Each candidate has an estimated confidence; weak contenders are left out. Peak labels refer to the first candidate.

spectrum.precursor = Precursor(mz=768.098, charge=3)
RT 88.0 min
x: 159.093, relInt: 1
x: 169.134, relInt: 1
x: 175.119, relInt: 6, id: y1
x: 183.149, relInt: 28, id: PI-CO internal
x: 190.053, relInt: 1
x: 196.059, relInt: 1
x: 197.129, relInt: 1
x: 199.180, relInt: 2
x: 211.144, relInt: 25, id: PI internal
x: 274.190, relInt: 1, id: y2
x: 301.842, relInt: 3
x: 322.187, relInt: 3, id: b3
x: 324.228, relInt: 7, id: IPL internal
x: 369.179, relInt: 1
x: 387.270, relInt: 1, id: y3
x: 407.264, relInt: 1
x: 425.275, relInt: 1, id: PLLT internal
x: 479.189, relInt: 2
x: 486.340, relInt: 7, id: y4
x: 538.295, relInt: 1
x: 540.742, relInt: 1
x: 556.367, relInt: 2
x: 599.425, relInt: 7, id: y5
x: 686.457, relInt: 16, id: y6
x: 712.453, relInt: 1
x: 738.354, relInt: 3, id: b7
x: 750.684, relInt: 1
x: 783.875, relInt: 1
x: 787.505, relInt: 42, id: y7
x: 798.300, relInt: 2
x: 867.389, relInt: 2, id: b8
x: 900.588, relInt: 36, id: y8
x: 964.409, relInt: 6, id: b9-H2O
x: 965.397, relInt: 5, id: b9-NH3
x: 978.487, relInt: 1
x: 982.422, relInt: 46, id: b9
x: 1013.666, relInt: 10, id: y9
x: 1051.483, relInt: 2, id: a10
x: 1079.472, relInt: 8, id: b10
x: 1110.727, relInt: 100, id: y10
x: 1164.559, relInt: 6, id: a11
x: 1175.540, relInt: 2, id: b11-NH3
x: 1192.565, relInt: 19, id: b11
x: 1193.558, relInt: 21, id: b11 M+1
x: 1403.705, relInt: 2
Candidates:
1) LAHSNNTEDPIPLLTSIVLVR - confident, 99%
Modifications: none | Cleavages seen: 15 of 20 | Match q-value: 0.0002 | Protein match: V-type proton ATPase subunit H (SMACR_04272, A0A8S9A232) | Location: 123-143 | Species: Sordaria macrospora | Precursor neutral mass: 2301.272 Da | Specificity: one end was not made by the enzyme | Stretches of unproven order: L1-H3, S4-T7

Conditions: Sample source (organism): Sordaria macrospora. Conditions of this sample: strain: R19027 (wild type); genotype: wild type; genome: PRJNA391581; material: mycelium; time: 7 days; medium: BMM liquid medium; method: trypsin digestion, pH 8. The peptides come from proteins digested with trypsin.